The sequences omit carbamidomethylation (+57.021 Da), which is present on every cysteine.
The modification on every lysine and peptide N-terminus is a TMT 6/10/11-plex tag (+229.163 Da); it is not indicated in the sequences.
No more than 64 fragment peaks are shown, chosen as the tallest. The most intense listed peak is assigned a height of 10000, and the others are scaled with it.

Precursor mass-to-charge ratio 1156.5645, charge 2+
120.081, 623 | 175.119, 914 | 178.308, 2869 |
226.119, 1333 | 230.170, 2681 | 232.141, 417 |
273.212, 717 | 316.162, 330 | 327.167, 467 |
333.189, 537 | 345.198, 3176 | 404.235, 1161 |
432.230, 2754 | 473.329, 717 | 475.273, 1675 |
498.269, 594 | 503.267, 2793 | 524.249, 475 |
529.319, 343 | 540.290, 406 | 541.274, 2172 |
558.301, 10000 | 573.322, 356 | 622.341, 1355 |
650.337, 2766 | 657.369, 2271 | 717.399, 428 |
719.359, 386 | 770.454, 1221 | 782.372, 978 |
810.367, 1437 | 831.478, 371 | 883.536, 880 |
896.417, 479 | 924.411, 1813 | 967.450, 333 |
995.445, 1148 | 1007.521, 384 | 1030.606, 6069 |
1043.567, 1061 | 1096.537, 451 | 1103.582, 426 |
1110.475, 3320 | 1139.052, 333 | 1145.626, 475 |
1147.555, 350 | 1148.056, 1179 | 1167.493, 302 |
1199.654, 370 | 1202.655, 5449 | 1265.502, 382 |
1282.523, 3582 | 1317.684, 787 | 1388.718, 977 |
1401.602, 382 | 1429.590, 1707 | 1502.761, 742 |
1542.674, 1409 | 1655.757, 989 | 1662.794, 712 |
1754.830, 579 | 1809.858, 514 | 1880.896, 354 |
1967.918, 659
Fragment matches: y5 = 558.301; y9 = 1030.606; y11 = 1202.655; b10 = 1282.523; b8 = 1110.475; b1 = 345.198; b3 = 503.267; b4 = 650.337; b2 = 432.230; cleaved tag = 230.170; y6 = 657.369; y5-NH3 = 541.274; b6 = 924.411; b11 = 1429.590; a3 = 475.273; b5 = 810.367; b12 = 1542.674; a4 = 622.341; internal PQ = 226.119; y7 = 770.454; precursor-NH3 2+ = 1148.056; a2 = 404.235; b7 = 995.445; b13 = 1655.757; a5 = 782.372; y13 = 1388.718; y1 = 175.119; y8 = 883.536; y12 = 1317.684; y14 = 1502.761; y15 = 1662.794; y18 = 1967.918; immonium F = 120.081; b14 = 1754.830; y3 = 333.189; y16 = 1809.858; a6 = 896.417; y10 = 1145.626; internal PQT = 327.167; y2 = 232.141; y5-H2O = 540.290; a11 = 1401.602; b10-NH3 = 1265.502; y10 2+ = 573.322; y17 = 1880.896; precursor-H2O 2+ = 1147.555; a7 = 967.450; y3-NH3 = 316.162; b9 = 1167.493
Peptide: DSAFCNADGDFLLVPQTGR
Est. probability: 0.99
Molecular formula: C97[13C]4H155N26[15N]O33S | Error: +1.7 ppm | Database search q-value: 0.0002 | Neutral mass: 2311.114 Da | Order not shown by the fragments: P15-Q16

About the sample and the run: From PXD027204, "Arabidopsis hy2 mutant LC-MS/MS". The sample originates from Arabidopsis thaliana. Sample details: strain: Col-4; material: seedlings; genotype: wild type; medium: half-strength Murashige and Skoog, 1% sucrose, agar; fraction: 5. Enzymatic digestion was performed using trypsin. Tandem mass spectra were obtained on Orbitrap Fusion Lumos by means of HCD fragmentation.